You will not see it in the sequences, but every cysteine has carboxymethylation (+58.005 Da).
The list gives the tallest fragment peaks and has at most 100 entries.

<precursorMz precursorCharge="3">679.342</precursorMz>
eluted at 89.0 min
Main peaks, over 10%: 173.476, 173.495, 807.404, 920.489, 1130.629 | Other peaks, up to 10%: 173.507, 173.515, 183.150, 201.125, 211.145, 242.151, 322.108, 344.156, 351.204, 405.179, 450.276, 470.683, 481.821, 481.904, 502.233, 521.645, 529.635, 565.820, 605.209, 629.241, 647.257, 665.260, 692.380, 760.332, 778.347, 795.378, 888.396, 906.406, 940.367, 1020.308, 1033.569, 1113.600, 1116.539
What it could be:
  AGGSASAM(diox)LQPLLDNQVGFK (confidence 85%)
  another sequence or form (confidence 15%)
Explained intensity: 32% | Bonds covered: 11 of 19
Identified fragments:
y3	351.204
y4	450.276
y6	692.380
y7	807.404
y8	920.489
y9	1033.569
y10	1130.629
y10++	565.820
b5	344.156
b7	502.233
b8	665.260
b9	778.347
b10	906.406
b12	1116.539
y10-NH3	1113.600
b8-H2O	647.257
b9-H2O	760.332
b10-H2O	888.396
internal SAM(diox)	322.108

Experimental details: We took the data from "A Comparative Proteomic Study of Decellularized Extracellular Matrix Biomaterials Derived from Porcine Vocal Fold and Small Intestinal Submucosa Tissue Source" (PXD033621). Sample species: Sus scrofa. Recorded for this sample: material: small intestinal submucosa; treatment: decellularized (commercial). Digestion enzyme: trypsin. The spectra were recorded on Orbitrap Fusion.